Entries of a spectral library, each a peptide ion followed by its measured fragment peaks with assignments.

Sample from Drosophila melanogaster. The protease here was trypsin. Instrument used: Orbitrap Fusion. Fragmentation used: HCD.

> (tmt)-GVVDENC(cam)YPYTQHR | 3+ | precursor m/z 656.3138
110.071 : 10 <immonium H>, 125.709 : 4, 133.043 : 19 <immonium C(cam)>, 134.000 : 4, 136.075 : 53 <immonium Y>
159.091 : 18, 175.118 : 19 <y1>, 180.088 : 4, 183.845 : 5, 187.518 : 4
226.082 : 5, 227.958 : 15, 229.166 : 8, 230.169 : 37 <intact tag>, 233.128 : 6
245.077 : 5 <int DE>, 252.145 : 4, 287.191 : 11 <b1>, 295.150 : 5 <y2-17>, 312.178 : 4 <y2>
315.202 : 7, 315.259 : 6, 341.566 : 4, 342.200 : 5, 358.266 : 9 <a2>
360.670 : 4, 375.272 : 8, 376.276 : 14, 386.260 : 22 <b2>, 390.470 : 4
408.667 : 4, 443.318 : 5, 448.052 : 4, 472.325 : 100, 485.329 : 21 <b3>
516.344 : 5, 516.760 : 4, 541.284 : 8 <y4>, 543.387 : 7, 559.357 : 19
562.339 : 14, 569.341 : 8, 600.354 : 42 <b4>, 638.399 : 5, 677.367 : 5
679.373 : 5, 701.400 : 6 <a5>, 704.345 : 12 <y5>, 729.398 : 18 <b5>, 756.819 : 4
785.373 : 4, 801.398 : 45 <y6>, 815.448 : 6 <a6>, 822.302 : 4, 843.436 : 17 <b6>
849.845 : 4, 912.457 : 10, 915.489 : 4, 965.468 : 6, 975.477 : 5 <a7>
976.480 : 7, 1003.471 : 5 <b7>, 1340.793 : 4, 1555.592 : 4
Confidence in the match: very high

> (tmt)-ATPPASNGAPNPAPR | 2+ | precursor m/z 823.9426
110.071 : 9, 136.076 : 7, 138.055 : 6, 143.717 : 5, 149.874 : 6
152.516 : 5, 169.097 : 7 <int PA>, 171.076 : 5, 175.119 : 4 <y1>, 188.159 : 7
212.103 : 13 <int PN>, 227.961 : 29, 230.169 : 39 <intact tag>, 255.145 : 27 <y2-17>, 272.172 : 5 <y2>
273.212 : 21 <a1>, 301.206 : 46 <b1>, 326.182 : 6 <y3-17>, 358.229 : 14, 374.260 : 18 <a2>
380.193 : 5 <int APNP>, 402.255 : 43 <b2>, 423.234 : 7 <y4-17>, 426.951 : 5, 440.261 : 19 <y4>
463.251 : 23, 537.279 : 6 <y5-17>, 542.070 : 5, 560.200 : 5, 568.538 : 5
595.283 : 7, 623.319 : 27 <y13(2+)>, 634.329 : 10 <y6-17>, 651.357 : 21 <y6>, 667.401 : 6 <b5>
779.414 : 9 <y8>, 801.929 : 7, 806.378 : 11, 814.939 : 7 <parent-18(2+)>, 893.458 : 9 <y9>
925.494 : 10 <b8>, 968.532 : 6 <a9>, 980.490 : 11 <y10>, 996.533 : 20 <b9>, 1051.526 : 17 <y11>
1148.577 : 32 <y12>, 1207.625 : 11 <b11>, 1227.635 : 7, 1228.609 : 14 <y13-17>, 1245.632 : 100 <y13>
1302.650 : 10, 1346.677 : 21 <y14>, 1417.719 : 14, 1444.717 : 6, 1488.753 : 23
1489.750 : 35, 1492.759 : 14
Confidence in the match: very high

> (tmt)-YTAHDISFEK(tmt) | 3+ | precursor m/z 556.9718
110.071 : 100 <immonium H>, 120.081 : 5 <immonium F>, 176.159 : 1, 181.108 : 3, 188.159 : 1
201.123 : 6 <int IS>, 207.112 : 4 <int SF-28>, 230.170 : 17 <intact tag>, 235.107 : 1 <int SF>, 253.093 : 10 <int HD>
324.130 : 2 <int AHD>, 329.697 : 2, 337.694 : 7, 351.692 : 25 <b4(2+)>, 365.238 : 2 <a1>
373.213 : 14, 376.275 : 18 <y1>, 393.233 : 6 <b1>, 395.208 : 3, 400.200 : 2 <b5-18(2+)>
409.205 : 62 <b5(2+)>, 442.744 : 1, 450.254 : 2, 451.750 : 4, 465.747 : 1 <b6(2+)>
466.286 : 2 <a2>, 476.270 : 2 <b2-18>, 487.307 : 3 <y2-18>, 493.299 : 1, 494.281 : 21 <b2>
500.258 : 4 <b7-18(2+)>, 505.318 : 18 <y2>, 509.263 : 2 <b7(2+)>, 511.308 : 1, 521.292 : 5
537.323 : 11 <a3>, 547.307 : 5 <b3-18>, 564.314 : 2, 565.318 : 76 <b3>, 652.386 : 16 <y3>
674.381 : 3 <a4>, 702.376 : 3 <b4>, 721.407 : 3 <y4-18>, 739.418 : 34 <y4>, 817.403 : 10 <b5>
852.502 : 7 <y5>, 967.529 : 5 <y6>
Confidence in the match: very high